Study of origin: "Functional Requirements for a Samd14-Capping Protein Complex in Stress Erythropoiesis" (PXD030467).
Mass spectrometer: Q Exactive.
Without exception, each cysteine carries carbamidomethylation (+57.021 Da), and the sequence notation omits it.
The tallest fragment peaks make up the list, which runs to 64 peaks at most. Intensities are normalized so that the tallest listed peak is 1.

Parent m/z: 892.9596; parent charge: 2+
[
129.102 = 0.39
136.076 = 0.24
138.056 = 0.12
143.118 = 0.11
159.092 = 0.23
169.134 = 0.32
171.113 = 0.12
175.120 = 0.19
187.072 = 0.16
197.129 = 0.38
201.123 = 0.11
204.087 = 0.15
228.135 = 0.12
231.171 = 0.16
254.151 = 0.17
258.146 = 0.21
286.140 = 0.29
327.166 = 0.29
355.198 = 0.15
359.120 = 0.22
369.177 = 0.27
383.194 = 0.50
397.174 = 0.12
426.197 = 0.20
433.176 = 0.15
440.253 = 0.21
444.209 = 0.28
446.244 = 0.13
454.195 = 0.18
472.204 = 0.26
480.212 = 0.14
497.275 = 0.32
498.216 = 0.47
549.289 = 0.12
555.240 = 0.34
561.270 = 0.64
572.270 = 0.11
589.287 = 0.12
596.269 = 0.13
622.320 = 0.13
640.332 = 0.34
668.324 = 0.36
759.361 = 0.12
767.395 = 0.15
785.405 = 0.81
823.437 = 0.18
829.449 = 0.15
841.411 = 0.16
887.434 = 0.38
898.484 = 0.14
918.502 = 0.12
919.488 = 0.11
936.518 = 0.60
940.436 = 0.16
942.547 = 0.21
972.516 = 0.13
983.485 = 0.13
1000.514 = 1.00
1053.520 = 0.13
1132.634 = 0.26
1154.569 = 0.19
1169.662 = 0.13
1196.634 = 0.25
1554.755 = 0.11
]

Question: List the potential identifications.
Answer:
* KM(+15.99)GLDPTQLPVGEN(+0.98)GIV	0.99

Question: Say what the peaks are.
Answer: y2 at 231.17; internal PVG at 254.15; internal GLD at 286.14; internal PTQ at 327.17; internal GEN(+0.98)G at 359.12; internal GLDP at 383.19; internal M(+15.99)GLD at 433.18; internal PTQL at 440.25; b4 at 446.24; b5-CH4SO at 497.28; internal PVGEN(+0.98) at 498.22; b10++ at 549.29; internal PVGEN(+0.98)G at 555.24; b5 at 561.27; y6 at 589.29; b7 at 759.36; y8-H2O at 767.40; y8 at 785.41; b8-CH4SO at 823.44; b8 at 887.43; y9 at 898.48; b9-CH4SO at 936.52; a9 at 972.52; b9-NH3 at 983.49; b9 at 1000.51; b11-CH4SO at 1132.63; b11 at 1196.63; b15 at 1554.76

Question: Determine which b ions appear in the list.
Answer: b4, b5, b7, b8, b9, b10, b11 and b15.

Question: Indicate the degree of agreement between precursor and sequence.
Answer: Calc. m/z 892.9586, error +1.1 ppm.

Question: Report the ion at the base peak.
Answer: The peak at m/z 1000.514 belongs to b9, i.e. the first 9 residues (KMGLDPTQL), charge 1+.